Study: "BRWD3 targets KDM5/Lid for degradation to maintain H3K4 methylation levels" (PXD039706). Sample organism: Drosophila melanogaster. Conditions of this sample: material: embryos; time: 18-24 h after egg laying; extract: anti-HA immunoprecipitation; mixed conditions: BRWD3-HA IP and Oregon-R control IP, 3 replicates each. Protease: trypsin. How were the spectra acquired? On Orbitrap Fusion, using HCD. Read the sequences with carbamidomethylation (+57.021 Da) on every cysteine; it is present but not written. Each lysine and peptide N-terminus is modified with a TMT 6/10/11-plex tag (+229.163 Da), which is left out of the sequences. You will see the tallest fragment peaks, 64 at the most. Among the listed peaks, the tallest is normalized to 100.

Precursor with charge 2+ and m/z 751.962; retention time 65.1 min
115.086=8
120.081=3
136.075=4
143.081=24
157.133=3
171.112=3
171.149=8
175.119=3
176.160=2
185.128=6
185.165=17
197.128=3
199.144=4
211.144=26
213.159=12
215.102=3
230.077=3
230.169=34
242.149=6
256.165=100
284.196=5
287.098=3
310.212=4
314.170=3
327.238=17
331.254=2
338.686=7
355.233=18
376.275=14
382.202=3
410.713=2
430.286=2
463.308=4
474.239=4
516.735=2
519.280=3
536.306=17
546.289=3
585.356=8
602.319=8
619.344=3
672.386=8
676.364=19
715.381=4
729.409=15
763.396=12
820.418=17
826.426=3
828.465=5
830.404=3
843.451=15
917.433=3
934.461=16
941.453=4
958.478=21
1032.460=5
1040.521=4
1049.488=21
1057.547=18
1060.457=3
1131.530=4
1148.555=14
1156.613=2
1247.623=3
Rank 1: EDQLLIVSK
Confidence: fairly confident, 90%
Modified residues: only the fixed ones
Calculated mass: 1501.9121 Da
Bond coverage: 5 of 8
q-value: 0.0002
Observed mass: 1501.909 Da
Matched peaks:
376.275 → y(1) +K
463.308 → y(2) +S
474.239 → b(2) +ED
715.381 → b(4) +QL
828.465 → b(5) +L
230.169 → whole tag